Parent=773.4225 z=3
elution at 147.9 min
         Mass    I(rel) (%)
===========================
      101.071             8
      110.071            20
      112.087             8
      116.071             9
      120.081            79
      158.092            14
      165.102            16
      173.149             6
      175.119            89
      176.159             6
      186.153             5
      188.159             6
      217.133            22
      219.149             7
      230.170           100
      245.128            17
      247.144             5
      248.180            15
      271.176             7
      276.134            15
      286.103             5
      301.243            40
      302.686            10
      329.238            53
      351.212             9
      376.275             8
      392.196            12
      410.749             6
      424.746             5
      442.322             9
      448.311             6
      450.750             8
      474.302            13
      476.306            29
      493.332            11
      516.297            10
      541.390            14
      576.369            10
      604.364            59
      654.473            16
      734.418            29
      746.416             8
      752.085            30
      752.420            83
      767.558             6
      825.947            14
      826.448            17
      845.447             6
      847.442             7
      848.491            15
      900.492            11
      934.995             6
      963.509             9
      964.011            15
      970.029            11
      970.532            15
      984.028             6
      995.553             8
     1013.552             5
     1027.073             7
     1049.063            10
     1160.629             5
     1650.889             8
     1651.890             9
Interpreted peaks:
y1 +R 175.119
y4 +SVI 474.302
y6 +PY 734.418
b1 +[+229.1629]-V 329.238
b2 +F 476.306
b3 +Q 604.364
b5 +PF 848.491
b6 +F 995.553
y1-NH3 158.092
y2-NH3 271.176
y10-CH4SO 1160.629
y14-CH4SO 1650.889
a1 301.243
a2 448.311
a3 576.369
p-CH4SO(3+) 752.085
PFF internal 392.196
imm. Q 101.071
imm. R-NH3 112.087
imm. F 120.081
cleaved tag 230.170
y14-CH4SO M+1 1651.890
Candidate peptides:
* [+229.1629]-VFQPFFVELTM[+15.9949]PYSVIR - high, 99%
Mass error: +3.2 ppm
Backbone bonds with an ion: 8 of 16
Protein's organism: Bos taurus
Order taken from the database: P4-F5, V7-M11, P12-Y13, S14-I16

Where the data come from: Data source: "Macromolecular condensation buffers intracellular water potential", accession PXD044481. Material from Mus musculus was analysed. The sample: material: primary lung fibroblasts; tmt channels: control, hypoosmotic, hyperosmotic, low temperature, high temperature (duplicates) mixed in one run. Proteins were cut into peptides with trypsin. Acquired on Q Exactive with HCD.